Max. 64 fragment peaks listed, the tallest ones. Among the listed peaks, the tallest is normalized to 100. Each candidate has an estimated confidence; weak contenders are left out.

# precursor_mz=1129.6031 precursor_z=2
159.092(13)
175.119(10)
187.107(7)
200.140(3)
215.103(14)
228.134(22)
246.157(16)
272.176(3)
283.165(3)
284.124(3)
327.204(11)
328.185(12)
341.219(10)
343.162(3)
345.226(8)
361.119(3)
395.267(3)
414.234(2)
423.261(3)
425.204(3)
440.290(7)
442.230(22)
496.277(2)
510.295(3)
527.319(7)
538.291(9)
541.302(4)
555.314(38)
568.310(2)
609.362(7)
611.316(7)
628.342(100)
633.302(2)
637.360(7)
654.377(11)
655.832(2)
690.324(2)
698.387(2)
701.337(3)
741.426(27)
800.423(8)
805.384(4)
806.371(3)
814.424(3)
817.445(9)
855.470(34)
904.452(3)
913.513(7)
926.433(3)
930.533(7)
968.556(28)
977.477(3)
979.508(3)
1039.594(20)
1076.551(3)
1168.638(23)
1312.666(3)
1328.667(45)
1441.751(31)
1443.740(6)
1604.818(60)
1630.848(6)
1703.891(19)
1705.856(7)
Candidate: DVLNLVYLC(cam)EALNLPE(cam)VAR
Certainty: 75%
Interpreted peaks: 628.342 -> y5, 1604.818 -> y13, 1328.667 -> y11, 555.314 -> b5, 855.470 -> y7, 1441.751 -> y12, 968.556 -> y8, 741.426 -> y6, 1168.638 -> y10, 442.230 -> b4, 228.134 -> internal LN, 1039.594 -> y9, 1703.891 -> y14, 246.157 -> y2, 215.103 -> b2, 328.185 -> b3, 654.377 -> b6, 327.204 -> internal VLN, 175.119 -> y1, 341.219 -> internal LNL, 817.445 -> b7, 538.291 -> b5-NH3, 800.423 -> b7-NH3, 345.226 -> y3, 440.290 -> internal VLNL, 637.360 -> b6-NH3, 527.319 -> a5, 913.513 -> b8-NH3, 187.107 -> a2, 611.316 -> y5-NH3, 930.533 -> b8, 1630.848 -> b14, 361.119 -> internal C(cam)EA, 425.204 -> b4-NH3, 284.124 -> internal PE(cam), 200.140 -> internal LN-CO, 496.277 -> internal LPE(cam)V, 655.832 -> y11-H2O^2, 414.234 -> a4

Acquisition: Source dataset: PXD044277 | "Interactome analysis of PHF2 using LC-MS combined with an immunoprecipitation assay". The biological material was derived from Homo sapiens. Experimental condition: strain: HepG2; material: cells; genotype: overexpression of Flag/SBP-tagged PHF2; extract: streptavidin affinity pull-down; treatment: bait: Flag/SBP-PHF2. Protein cleavage by trypsin. Run on Q Exactive, fragmented with HCD.